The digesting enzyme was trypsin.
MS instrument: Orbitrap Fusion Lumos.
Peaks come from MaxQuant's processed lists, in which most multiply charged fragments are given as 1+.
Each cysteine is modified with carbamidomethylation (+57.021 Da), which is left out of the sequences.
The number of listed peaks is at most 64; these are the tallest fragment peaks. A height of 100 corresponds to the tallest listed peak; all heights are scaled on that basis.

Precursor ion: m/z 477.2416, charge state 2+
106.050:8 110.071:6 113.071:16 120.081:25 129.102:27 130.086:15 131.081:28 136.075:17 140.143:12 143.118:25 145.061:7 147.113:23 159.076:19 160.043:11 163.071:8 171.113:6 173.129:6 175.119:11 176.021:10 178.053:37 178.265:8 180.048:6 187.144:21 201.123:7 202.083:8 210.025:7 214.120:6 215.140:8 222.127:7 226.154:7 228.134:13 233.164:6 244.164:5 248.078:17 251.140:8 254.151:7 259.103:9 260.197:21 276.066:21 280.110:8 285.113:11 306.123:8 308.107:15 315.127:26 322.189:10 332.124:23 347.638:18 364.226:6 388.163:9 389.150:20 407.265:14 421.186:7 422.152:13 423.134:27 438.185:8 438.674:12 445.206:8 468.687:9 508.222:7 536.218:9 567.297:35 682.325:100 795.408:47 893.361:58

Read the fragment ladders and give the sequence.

The precursor, m/z 477.2416 with charge state 2+, has neutral mass 952.469 Da.

Take water plus a proton (19.018) as the start and read the y series from the C-terminus:
y1 147.113: +128.095 = K
y2 260.197: +113.084 = L/I
y3 407.265: +147.068 = F
y4 567.297: +160.032 = C(+57.02)
y5 682.325: +115.028 = D
y6 795.408: +113.083 = L/I
What remains between the final y ion and the whole peptide (MH+)? 158.07 = a gap, perhaps A + S, or G + T

The steps fix {158.07}LDCFLK, where a mass stands for residues that they leave open. Leu and Ile weigh the same, so both are written L.

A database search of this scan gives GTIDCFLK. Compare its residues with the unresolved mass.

158.07: GT, 158.069 by calculation
Total: 952.469 Da calculated, 952.469 Da from the precursor.

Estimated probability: 0.99
Ion assignments:
147.113  y1
260.197  y2
407.265  y3
567.297  y4
682.325  y5
795.408  y6
159.076  b2
129.102  y1-H2O
130.086  y1-NH3
254.151  b3-H2O
131.081  a2
244.164  a3
389.150  int(IDC)
423.134  int(DCF)
536.218  int(IDCF)
120.081  imm(F)